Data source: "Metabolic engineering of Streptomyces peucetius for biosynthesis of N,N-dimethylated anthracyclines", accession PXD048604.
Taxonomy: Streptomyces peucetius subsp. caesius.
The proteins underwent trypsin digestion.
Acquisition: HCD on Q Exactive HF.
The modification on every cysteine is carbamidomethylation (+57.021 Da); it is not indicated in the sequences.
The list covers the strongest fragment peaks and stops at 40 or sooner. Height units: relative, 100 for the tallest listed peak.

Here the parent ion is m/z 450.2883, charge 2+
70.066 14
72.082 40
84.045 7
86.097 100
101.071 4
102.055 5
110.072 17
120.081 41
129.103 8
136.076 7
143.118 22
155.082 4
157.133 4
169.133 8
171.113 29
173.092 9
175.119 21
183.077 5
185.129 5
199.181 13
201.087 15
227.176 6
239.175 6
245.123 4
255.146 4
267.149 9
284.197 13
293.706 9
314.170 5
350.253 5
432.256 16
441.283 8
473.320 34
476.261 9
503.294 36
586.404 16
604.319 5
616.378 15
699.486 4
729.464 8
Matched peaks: y1 +R 175.119, y4 +GIS 432.256, y5 +A 503.294, y6 +L 616.378, y7 +L 729.464, b2 +VA 171.113, b3 +L 284.197, y2-NH3 245.123, a2 143.118, precursor-H2O++ 441.283, internal-AL-CO 157.133, internal-AL 185.129, internal-LL-CO 199.181, internal-LL 227.176, imm(V) 72.082, imm(L/I) 86.097
Call: VALLAGISR
Probability: 0.99
Other possibilities: none found
Modified residues: none | Molecular formula: C40H74N12O11 | Error: +2.3 ppm | Intensity explained: 57% | Protein match: Uncharacterized protein (OGH68_24900, A0ABY6IBX6)